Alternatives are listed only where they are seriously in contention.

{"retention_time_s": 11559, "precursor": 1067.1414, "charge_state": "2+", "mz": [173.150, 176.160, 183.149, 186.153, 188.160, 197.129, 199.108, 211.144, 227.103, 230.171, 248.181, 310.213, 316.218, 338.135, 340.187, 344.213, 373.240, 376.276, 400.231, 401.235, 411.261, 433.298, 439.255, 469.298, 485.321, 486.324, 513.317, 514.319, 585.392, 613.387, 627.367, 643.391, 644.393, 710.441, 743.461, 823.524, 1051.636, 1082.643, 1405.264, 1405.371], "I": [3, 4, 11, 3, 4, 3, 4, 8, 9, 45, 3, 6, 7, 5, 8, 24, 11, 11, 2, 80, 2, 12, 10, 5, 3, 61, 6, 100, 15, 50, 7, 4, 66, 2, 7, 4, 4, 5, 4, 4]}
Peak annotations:
ion	m/z
internal-PI-CO	183.149
internal-VP	197.129
internal-EP-CO	199.108
internal-PI	211.144
internal-EP	227.103
cleaved tag	230.171
internal-LVP	310.213
a1	316.218
internal-PEI	340.187
b1	344.213
a2	373.240
y1	376.276
b2	401.235
y2	433.298
internal-PIVE	439.255
a3	486.324
b3	514.319
a4	585.392
b4	613.387
y4-NH3	627.367
y4	644.393
b5	710.441
y5	743.461
b6	823.524
b8	1051.636
y8	1082.643
Putative IDs:
1) [+229.1629]-NGLVPIVEPEIVPNGK[+229.1629]: 99%
PTMs: a TMT 6/10/11-plex tag on the N-terminus and a TMT 6/10/11-plex tag on K16 | Formula: C92[13C]8H167N21[15N]2O27 | Calculated monoisotopic mass: 2132.2611 Da | Cleavages seen: 11 of 15 | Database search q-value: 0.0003

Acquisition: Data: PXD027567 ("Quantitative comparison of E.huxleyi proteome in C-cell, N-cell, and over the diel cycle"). The sample comes from Emiliania huxleyi. Protein cleavage by trypsin. For these measurements the instrument was Q Exactive HF and fragmentation was done by HCD.